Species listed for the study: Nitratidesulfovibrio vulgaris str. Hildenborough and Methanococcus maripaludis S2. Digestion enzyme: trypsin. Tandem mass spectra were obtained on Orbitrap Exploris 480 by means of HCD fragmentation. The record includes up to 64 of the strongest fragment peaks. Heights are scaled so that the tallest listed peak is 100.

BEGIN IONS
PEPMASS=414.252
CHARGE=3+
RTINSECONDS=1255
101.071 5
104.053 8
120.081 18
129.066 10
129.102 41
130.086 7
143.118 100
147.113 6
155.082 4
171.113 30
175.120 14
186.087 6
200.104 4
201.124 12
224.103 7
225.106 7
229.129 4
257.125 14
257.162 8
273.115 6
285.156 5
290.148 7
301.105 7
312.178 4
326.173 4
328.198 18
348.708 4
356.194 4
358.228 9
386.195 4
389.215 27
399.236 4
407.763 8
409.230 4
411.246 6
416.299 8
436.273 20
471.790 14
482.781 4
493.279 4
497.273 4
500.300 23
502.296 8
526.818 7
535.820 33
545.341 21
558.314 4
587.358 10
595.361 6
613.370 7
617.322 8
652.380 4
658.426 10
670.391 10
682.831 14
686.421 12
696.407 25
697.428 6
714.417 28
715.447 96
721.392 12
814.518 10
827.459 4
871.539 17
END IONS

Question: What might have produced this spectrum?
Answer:
1. GLAGAGVGIELRK (firm, 99%)

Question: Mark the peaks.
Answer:
internal AG-28: 101.071
internal AG: 129.066
y1-18: 129.102
y1-17: 130.086
a2: 143.118
y1: 147.113
b2: 171.113
internal GAG: 186.087
internal AGA: 200.104
internal AGAG: 257.125
internal GAGV: 285.156
y6(2+): 358.228
internal ELR: 399.236
y7(2+): 407.763
y3: 416.299
y8(2+): 436.273
y9(2+): 471.790
y10(2+): 500.300
y11-18(2+): 526.818
y11(2+): 535.820
y4: 545.341
y5: 658.426
b9: 696.407
y6: 715.447
y7: 814.518
y8: 871.539

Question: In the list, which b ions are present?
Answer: b2 and b9.

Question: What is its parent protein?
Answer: TiaS-like TCKD domain-containing protein (MMP1593, Q6LWW1, Methanococcus maripaludis), residues 95 to 107.

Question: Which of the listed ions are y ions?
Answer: y1, y3, y4, y5, y6, y7, y8, y9, y10 and y11.

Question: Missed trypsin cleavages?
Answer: Yes; the enzyme missed 1, after R12.